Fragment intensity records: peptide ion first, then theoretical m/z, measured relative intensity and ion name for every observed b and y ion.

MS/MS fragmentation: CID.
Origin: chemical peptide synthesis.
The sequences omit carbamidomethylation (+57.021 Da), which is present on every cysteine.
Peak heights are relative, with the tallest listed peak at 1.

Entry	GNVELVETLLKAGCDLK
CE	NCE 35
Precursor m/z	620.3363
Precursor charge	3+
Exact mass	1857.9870
|| mz || relative abundance || label ||
|| 172.072 || 0.001 || b2 ||
|| 188.116 || 0.001 || y3 2+ ||
|| 260.197 || 0.023 || y2 ||
|| 268.131 || 0.002 || y4 2+ ||
|| 271.140 || 0.063 || b3 ||
|| 296.642 || 0.002 || y5 2+ ||
|| 332.160 || 0.002 || y6 2+ ||
|| 375.224 || 0.005 || y3 ||
|| 396.208 || 0.021 || y7 2+ ||
|| 400.183 || 0.040 || b4 ||
|| 452.750 || 0.046 || y8 2+ ||
|| 509.292 || 0.027 || y9 2+ ||
|| 513.267 || 0.057 || b5 ||
|| 535.254 || 0.026 || y4 ||
|| 559.816 || 0.041 || y10 2+ ||
|| 592.276 || 0.067 || y5 ||
|| 598.848 || 0.024 || b11 2+ ||
|| 612.335 || 0.074 || b6 ||
|| 624.337 || 0.006 || y11 2+ ||
|| 634.366 || 0.014 || b12 2+ ||
|| 662.877 || 0.004 || b13 2+ ||
|| 663.313 || 0.093 || y6 ||
|| 673.871 || 0.252 || y12 2+ ||
|| 730.413 || 0.626 || y13 2+ ||
|| 741.378 || 0.019 || b7 ||
|| 742.893 || 0.012 || b14 2+ ||
|| 791.408 || 0.024 || y7 ||
|| 794.934 || 1.000 || y14 2+ ||
|| 800.406 || 0.020 || b15 2+ ||
|| 842.425 || 0.009 || b8 ||
|| 844.469 || 0.482 || y15 2+ ||
|| 856.948 || 0.009 || b16 2+ ||
|| 901.490 || 0.002 || y16 2+ ||
|| 904.492 || 0.003 || y8 ||
|| 955.509 || 0.011 || b9 ||
|| 1017.576 || 0.001 || y9 ||
|| 1068.594 || 0.019 || b10 ||
|| 1118.624 || 0.001 || y10 ||
|| 1196.688 || 0.001 || b11 ||
|| 1267.726 || 0.001 || b12 ||
|| 1324.747 || 0.001 || b13 ||
$$$$

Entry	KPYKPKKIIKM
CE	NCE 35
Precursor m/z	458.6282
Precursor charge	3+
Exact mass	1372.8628
|| mz || relative abundance || label ||
|| 150.058 || 0.021 || y1 ||
|| 195.113 || 0.001 || b3 2+ ||
|| 196.122 || 0.001 || y3 2+ ||
|| 226.155 || 0.018 || b2 ||
|| 252.664 || 0.001 || y4 2+ ||
|| 259.160 || 0.001 || b4 2+ ||
|| 278.153 || 0.016 || y2 ||
|| 316.712 || 0.010 || y5 2+ ||
|| 371.734 || 0.023 || b6 2+ ||
|| 380.759 || 0.005 || y6 2+ ||
|| 389.218 || 0.015 || b3 ||
|| 391.237 || 0.010 || y3 ||
|| 429.286 || 0.016 || y7 2+ ||
|| 435.782 || 0.016 || b7 2+ ||
|| 492.324 || 0.005 || b8 2+ ||
|| 493.333 || 0.015 || y8 2+ ||
|| 504.321 || 0.018 || y4 ||
|| 517.313 || 0.007 || b4 ||
|| 548.866 || 0.153 || b9 2+ ||
|| 574.865 || 0.035 || y9 2+ ||
|| 614.366 || 0.065 || b5 ||
|| 623.391 || 1.000 || y10 2+ ||
|| 632.416 || 0.028 || y5 ||
|| 742.461 || 0.011 || b6 ||
|| 760.511 || 0.002 || y6 ||
|| 857.564 || 0.028 || y7 ||
|| 870.556 || 0.001 || b7 ||
|| 983.640 || 0.002 || b8 ||
|| 985.659 || 0.004 || y8 ||
|| 1096.724 || 0.004 || b9 ||
|| 1148.722 || 0.001 || y9 ||
$$$$

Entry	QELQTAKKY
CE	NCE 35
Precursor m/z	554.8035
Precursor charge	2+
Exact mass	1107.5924
|| mz || relative abundance || label ||
|| 182.081 || 0.068 || y1 ||
|| 255.158 || 0.003 || y4 2+ ||
|| 258.108 || 0.071 || b2 ||
|| 310.176 || 0.228 || y2 ||
|| 369.711 || 0.026 || y6 2+ ||
|| 371.193 || 0.059 || b3 ||
|| 438.271 || 0.102 || y3 ||
|| 464.267 || 1.000 || b8 2+ ||
|| 490.774 || 0.027 || y8 2+ ||
|| 499.251 || 0.023 || b4 ||
|| 509.308 || 0.054 || y4 ||
|| 600.299 || 0.006 || b5 ||
|| 610.356 || 0.120 || y5 ||
|| 671.336 || 0.050 || b6 ||
|| 738.414 || 0.067 || y6 ||
|| 799.431 || 0.045 || b7 ||
|| 851.499 || 0.174 || y7 ||
|| 927.526 || 0.018 || b8 ||
|| 980.541 || 0.010 || y8 ||
$$$$

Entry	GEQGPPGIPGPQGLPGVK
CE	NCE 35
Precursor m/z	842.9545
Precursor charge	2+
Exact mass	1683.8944
|| mz || relative abundance || label ||
|| 246.181 || 0.001 || y2 ||
|| 303.203 || 0.003 || y3 ||
|| 315.130 || 0.002 || b3 ||
|| 372.151 || 0.006 || b4 ||
|| 400.255 || 0.121 || y4 ||
|| 469.204 || 0.004 || b5 ||
|| 475.277 || 0.004 || y10 2+ ||
|| 513.340 || 0.006 || y5 ||
|| 560.330 || 0.001 || y12 2+ ||
|| 566.257 || 0.005 || b6 ||
|| 570.361 || 0.022 || y6 ||
|| 623.278 || 0.013 || b7 ||
|| 657.382 || 0.311 || y14 2+ ||
|| 685.893 || 0.075 || y15 2+ ||
|| 698.420 || 0.002 || y7 ||
|| 736.362 || 0.414 || b8 ||
|| 749.922 || 0.070 || y16 2+ ||
|| 795.472 || 0.018 || y8 ||
|| 814.444 || 0.005 || y17 2+ ||
|| 852.494 || 0.014 || y9 ||
|| 890.437 || 0.010 || b10 ||
|| 949.547 || 1.000 || y10 ||
|| 987.489 || 0.002 || b11 ||
|| 1062.631 || 0.031 || y11 ||
|| 1115.548 || 0.014 || b12 ||
|| 1119.652 || 0.015 || y12 ||
|| 1172.569 || 0.008 || b13 ||
|| 1216.705 || 0.040 || y13 ||
|| 1285.654 || 0.150 || b14 ||
|| 1313.758 || 0.030 || y14 ||
|| 1370.779 || 0.018 || y15 ||
|| 1382.706 || 0.003 || b15 ||
|| 1439.728 || 0.003 || b16 ||
|| 1498.838 || 0.001 || y16 ||
|| 1538.796 || 0.021 || b17 ||
$$$$

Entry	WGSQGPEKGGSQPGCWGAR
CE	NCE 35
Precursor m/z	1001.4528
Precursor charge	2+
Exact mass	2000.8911
|| mz || relative abundance || label ||
|| 303.178 || 0.012 || y3 ||
|| 331.140 || 0.009 || b3 ||
|| 459.199 || 0.019 || b4 ||
|| 464.220 || 0.018 || b9 2+ ||
|| 489.257 || 0.065 || y4 ||
|| 492.730 || 0.002 || b10 2+ ||
|| 509.730 || 0.013 || y9 2+ ||
|| 516.220 || 0.035 || b5 ||
|| 536.246 || 0.002 || b11 2+ ||
|| 538.241 || 0.024 || y10 2+ ||
|| 566.751 || 0.006 || y11 2+ ||
|| 600.276 || 0.025 || b12 2+ ||
|| 613.273 || 0.023 || b6 ||
|| 649.287 || 0.050 || y5 ||
|| 677.313 || 0.016 || b14 2+ ||
|| 695.320 || 0.008 || y13 2+ ||
|| 706.309 || 0.075 || y6 ||
|| 742.315 || 0.113 || b7 ||
|| 757.328 || 0.033 || b15 2+ ||
|| 772.357 || 0.209 || y15 2+ ||
|| 803.362 || 1.000 || y7 ||
|| 836.386 || 0.073 || y16 2+ ||
|| 850.368 || 0.012 || b16 2+ ||
|| 870.410 || 0.262 || b8 ||
|| 908.413 || 0.138 || y18 2+ ||
|| 914.397 || 0.046 || b18 2+ ||
|| 927.432 || 0.117 || b9 ||
|| 931.420 || 0.099 || y8 ||
|| 984.453 || 0.505 || b10 ||
|| 1018.452 || 0.137 || y9 ||
|| 1071.485 || 0.050 || b11 ||
|| 1075.474 || 0.225 || y10 ||
|| 1132.495 || 0.895 || y11 ||
|| 1199.544 || 0.342 || b12 ||
|| 1260.590 || 0.248 || y12 ||
|| 1296.597 || 0.003 || b13 ||
|| 1353.618 || 0.017 || b14 ||
|| 1389.633 || 0.023 || y13 ||
|| 1486.686 || 0.108 || y14 ||
|| 1513.649 || 0.021 || b15 ||
|| 1543.707 || 0.109 || y15 ||
|| 1671.766 || 0.011 || y16 ||
|| 1699.728 || 0.018 || b16 ||
|| 1756.750 || 0.006 || b17 ||
|| 1827.787 || 0.019 || b18 ||
$$$$

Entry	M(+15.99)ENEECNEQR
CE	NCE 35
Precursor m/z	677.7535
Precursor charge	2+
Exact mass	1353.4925
|| mz || relative abundance || label ||
|| 277.085 || 0.245 || b2 ||
|| 303.178 || 0.375 || y2 ||
|| 391.128 || 0.243 || b3 ||
|| 418.172 || 0.056 || y6 2+ ||
|| 432.220 || 0.275 || y3 ||
|| 482.693 || 0.015 || y7 2+ ||
|| 520.171 || 0.393 || b4 ||
|| 539.715 || 0.253 || y8 2+ ||
|| 546.263 || 0.467 || y4 ||
|| 604.236 || 0.142 || y9 2+ ||
|| 649.213 || 0.377 || b5 ||
|| 706.294 || 0.985 || y5 ||
|| 809.244 || 0.124 || b6 ||
|| 835.336 || 1.000 || y6 ||
|| 923.287 || 0.137 || b7 ||
|| 964.379 || 0.789 || y7 ||
|| 1052.330 || 0.314 || b8 ||
|| 1078.422 || 0.802 || y8 ||
|| 1180.388 || 0.162 || b9 ||
|| 1207.464 || 0.072 || y9 ||
$$$$

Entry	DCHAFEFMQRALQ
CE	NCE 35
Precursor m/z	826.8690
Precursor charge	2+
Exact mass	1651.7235
|| mz || relative abundance || label ||
|| 260.160 || 0.010 || y2 ||
|| 276.065 || 0.008 || b2 ||
|| 331.198 || 0.009 || y3 ||
|| 413.124 || 0.073 || b3 ||
|| 447.237 || 0.004 || y7 2+ ||
|| 454.174 || 0.014 || b7 2+ ||
|| 484.161 || 0.089 || b4 ||
|| 487.299 || 0.047 || y4 ||
|| 585.292 || 0.021 || y9 2+ ||
|| 615.357 || 0.069 || y5 ||
|| 631.229 || 0.090 || b5 ||
|| 661.774 || 0.141 || b10 2+ ||
|| 689.340 || 0.192 || y11 2+ ||
|| 697.292 || 0.497 || b11 2+ ||
|| 746.398 || 0.079 || y6 ||
|| 753.834 || 1.000 || b12 2+ ||
|| 760.272 || 0.262 || b6 ||
|| 769.356 || 0.257 || y12 2+ ||
|| 893.466 || 0.135 || y7 ||
|| 907.340 || 0.071 || b7 ||
|| 1022.509 || 0.128 || y8 ||
|| 1038.381 || 0.074 || b8 ||
|| 1166.439 || 0.097 || b9 ||
|| 1169.577 || 0.167 || y9 ||
|| 1240.614 || 0.106 || y10 ||
|| 1322.541 || 0.019 || b10 ||
|| 1377.673 || 0.021 || y11 ||
|| 1393.578 || 0.024 || b11 ||
|| 1506.662 || 0.050 || b12 ||
|| 1537.704 || 0.001 || y12 ||
$$$$